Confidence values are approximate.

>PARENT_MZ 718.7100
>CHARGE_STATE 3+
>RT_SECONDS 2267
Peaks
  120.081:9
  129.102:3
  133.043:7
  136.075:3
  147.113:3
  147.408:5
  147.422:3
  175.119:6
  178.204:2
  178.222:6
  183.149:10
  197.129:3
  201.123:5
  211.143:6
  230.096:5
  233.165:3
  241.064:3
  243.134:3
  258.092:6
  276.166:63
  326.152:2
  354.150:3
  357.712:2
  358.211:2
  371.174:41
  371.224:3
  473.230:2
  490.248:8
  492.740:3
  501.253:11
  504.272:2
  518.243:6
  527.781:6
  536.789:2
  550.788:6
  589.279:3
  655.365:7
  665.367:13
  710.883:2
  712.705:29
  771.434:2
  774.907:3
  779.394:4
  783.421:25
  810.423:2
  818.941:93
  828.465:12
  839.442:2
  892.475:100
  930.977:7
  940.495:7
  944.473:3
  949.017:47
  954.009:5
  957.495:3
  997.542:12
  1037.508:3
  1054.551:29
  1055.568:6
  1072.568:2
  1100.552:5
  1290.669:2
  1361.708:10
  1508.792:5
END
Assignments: y1 +R (175.119) | y2 +T (276.166) | y4 +LD (504.272) | y6²⁺ +PL (357.712) | y7 +G (771.434) | y8 +G (828.465) | y9 +E (957.495) | y10 +P (1054.551) | y10²⁺ (527.781) | y12²⁺ +RV (655.365) | y14²⁺ +QQ (783.421) | y15²⁺ +A (818.941) | y16²⁺ +F (892.475) | y17²⁺ +L (949.017) | y18²⁺ +P (997.542) | y18³⁺ (665.367) | b2 +C[Carbamidomethyl]P (258.092) | b3 +L (371.174) | b4 +F (518.243) | b5 +A (589.279) | b8²⁺ +QQR (501.253) | b9²⁺ +V (550.788) | y13-NH3²⁺ (710.883) | y14-NH3²⁺ (774.907) | b8-NH3²⁺ (492.740) | b17-H2O²⁺ (930.977) | a1 (133.043) | a2 (230.096) | a4 (490.248) | parent-H2O³⁺ (712.705) | int. PL-CO (183.149) | int. VP (197.129) | int. PL (211.143) | int. PLF (358.211) | imm(F) (120.081) | y10 13C (1055.568)
Peptide matches:
  C[Carbamidomethyl]PLFAQQRVPEGGPLLDTR - 99%
Modified residues: carbamidomethylation on C1; Elemental formula: C94H152N28O28S; Mass error: +1.4 ppm; Cleavages seen: 15 of 18; Precursor neutral mass: 2153.108 Da

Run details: Spectra from Orbitrap Fusion ETD, fragmentation method HCD. Source: synthetic peptides.